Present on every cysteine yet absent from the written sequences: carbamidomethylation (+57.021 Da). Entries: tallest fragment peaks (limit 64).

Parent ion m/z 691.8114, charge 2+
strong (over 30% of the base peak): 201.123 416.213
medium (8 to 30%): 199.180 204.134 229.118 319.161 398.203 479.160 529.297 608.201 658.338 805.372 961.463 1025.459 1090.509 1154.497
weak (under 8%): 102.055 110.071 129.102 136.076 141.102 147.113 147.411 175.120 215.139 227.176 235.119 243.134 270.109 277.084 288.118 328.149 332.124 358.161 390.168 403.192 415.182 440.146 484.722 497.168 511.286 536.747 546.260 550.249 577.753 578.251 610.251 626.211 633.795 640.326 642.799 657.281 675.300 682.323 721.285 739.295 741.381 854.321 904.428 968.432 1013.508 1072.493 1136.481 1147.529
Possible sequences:
#1 DIEGYM(+15.99)ELPDGK [99%]
Chemical formula: C59H91N13O23S | Calculated monoisotopic mass: 1381.6071 Da | Cleavages seen: 10 of 11 | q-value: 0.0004 | Residues the ladder does not order: D1-I2
Matched peaks: 147.113 y1 +K; 204.134 y2 +G; 319.161 y3 +D; 416.213 y4 +P; 529.297 y5 +L; 658.338 y6 +E; 805.372 y7 +M(+15.99); 403.192 y7++; 968.432 y8 +Y; 484.722 y8++; 1025.459 y9 +G; 1154.497 y10 +E; 577.753 y10++; 229.118 b2 +DI; 358.161 b3 +E; 415.182 b4 +G; 578.251 b5 +Y; 854.321 b7 +M(+15.99)E; 129.102 y1-H2O; 398.203 y4-H2O; 511.286 y5-H2O; 640.326 y6-H2O; 741.381 y7-CH4SO; 904.428 y8-CH4SO; 961.463 y9-CH4SO; 1090.509 y10-CH4SO; 1136.481 y10-H2O; 201.123 a2; 550.249 a5; 215.139 int IE-CO; 243.134 int IE; 270.109 int PDG; 277.084 int M(+15.99)E; 390.168 int M(+15.99)EL; 440.146 int YM(+15.99)E; 497.168 int EGYM(+15.99); 102.055 imm(E); 136.076 imm(Y)

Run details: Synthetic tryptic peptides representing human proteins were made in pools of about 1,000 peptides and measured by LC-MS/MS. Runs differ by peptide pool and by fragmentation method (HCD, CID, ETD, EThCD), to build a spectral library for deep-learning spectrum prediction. Conditions of this sample: run type: standard; material: synthetic tryptic peptide pool. The measurements used Orbitrap Fusion ETD as the mass spectrometer and HCD for fragmentation. Material: synthetic peptides.